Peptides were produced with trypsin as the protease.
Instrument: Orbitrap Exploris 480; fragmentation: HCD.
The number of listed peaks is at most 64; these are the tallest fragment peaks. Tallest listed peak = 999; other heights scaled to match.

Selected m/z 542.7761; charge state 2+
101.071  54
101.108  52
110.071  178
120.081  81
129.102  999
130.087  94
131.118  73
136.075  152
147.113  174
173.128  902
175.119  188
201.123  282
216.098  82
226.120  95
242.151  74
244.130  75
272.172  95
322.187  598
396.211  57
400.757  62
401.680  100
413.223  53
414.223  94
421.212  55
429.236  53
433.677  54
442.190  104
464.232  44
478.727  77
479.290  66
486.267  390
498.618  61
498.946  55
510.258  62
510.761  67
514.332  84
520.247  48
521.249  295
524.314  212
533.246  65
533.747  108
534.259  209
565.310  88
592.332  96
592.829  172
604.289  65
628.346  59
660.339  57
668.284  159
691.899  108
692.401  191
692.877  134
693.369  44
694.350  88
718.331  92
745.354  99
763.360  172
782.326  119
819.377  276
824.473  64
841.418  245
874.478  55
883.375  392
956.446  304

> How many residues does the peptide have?
8 residues.

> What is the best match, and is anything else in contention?
KDFEKDFR - 0.99

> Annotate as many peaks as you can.
m/z 322.187: y2
m/z 956.446: y7
m/z 841.418: y6
m/z 534.259: precursor-NH3^2
m/z 175.119: y1
m/z 763.360: b6
m/z 745.354: b6-H2O
m/z 226.120: b2-H2O
m/z 694.350: y5
m/z 565.310: y4
m/z 120.081: F immonium
m/z 478.727: y7^2
m/z 244.130: b2
m/z 421.212: y6^2
m/z 101.108: a1
Likely interfering peptide: SITNM(ox)GGTMR/2 at m/z 542.25, with b2 201.123, y4 464.232, y5 521.249, y6 668.284, y7 782.326, y8 883.375